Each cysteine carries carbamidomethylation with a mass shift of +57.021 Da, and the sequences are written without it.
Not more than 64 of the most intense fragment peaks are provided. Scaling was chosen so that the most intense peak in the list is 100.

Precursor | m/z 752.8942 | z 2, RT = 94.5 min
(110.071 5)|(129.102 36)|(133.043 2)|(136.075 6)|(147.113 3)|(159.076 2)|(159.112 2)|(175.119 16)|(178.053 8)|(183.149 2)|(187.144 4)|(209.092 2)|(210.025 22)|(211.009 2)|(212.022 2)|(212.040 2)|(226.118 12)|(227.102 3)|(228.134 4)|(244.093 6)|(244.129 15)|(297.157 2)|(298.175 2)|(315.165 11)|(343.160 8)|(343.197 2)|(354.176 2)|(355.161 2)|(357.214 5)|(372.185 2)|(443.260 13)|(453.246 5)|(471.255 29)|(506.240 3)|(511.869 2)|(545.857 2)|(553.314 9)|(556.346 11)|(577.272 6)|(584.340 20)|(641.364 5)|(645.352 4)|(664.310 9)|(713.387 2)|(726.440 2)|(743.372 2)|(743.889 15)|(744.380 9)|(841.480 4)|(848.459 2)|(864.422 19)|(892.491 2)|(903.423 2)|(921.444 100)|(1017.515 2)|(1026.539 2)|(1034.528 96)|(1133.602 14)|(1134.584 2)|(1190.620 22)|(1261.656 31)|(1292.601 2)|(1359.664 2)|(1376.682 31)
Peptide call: KDAGVLGLSSAAMER, 99%
Mods: none | Calculated mass: 1503.7715 Da | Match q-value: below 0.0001 | Protein: Troponin T, skeletal muscle (up, P19351) | Protein positions: 151-165 | Residues the ladder does not order: L8-S9, A12-E14
Peak annotations:
int(SA)	159.076
y1+	175.119
b2-H2O+	226.118
b2-NH3+	227.102
int(AGV)	228.134
int(DAG)	244.093
b2+	244.129
b3-H2O+	297.157
b3+	315.165
int(DAGV)	343.160
b4-H2O+	354.176
b4-NH3+	355.161
b4+	372.185
a5+	443.260
b5-H2O+	453.246
b5+	471.255
y4+	506.240
a6+	556.346
y5+	577.272
b6+	584.340
b7+	641.364
y6+	664.310
precursor-H2O++	743.889
precursor-NH3++	744.380
b9+	841.480
y8+	864.422
y9-H2O+	903.423
y9+	921.444
y10-NH3+	1017.515
y10+	1034.528
y11+	1133.602
y12+	1190.620
y13+	1261.656
y14-NH3+	1359.664
y14+	1376.682

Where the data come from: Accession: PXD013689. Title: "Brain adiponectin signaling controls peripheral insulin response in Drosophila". Source organism: Drosophila melanogaster. Anti-Myc µMACS immunoprecipitation from whole larval lysate, SDS elution, trypsin digestion, nanoLC-MS/MS on EASY-nLC 1000 with Q Exactive Plus; Mascot/Proline identification, spectral-count quantification with an edgeR negative-binomial test. Sample conditions: material: whole larvae lysate; extract: anti-Myc immunoprecipitation. Proteolysis was carried out with trypsin.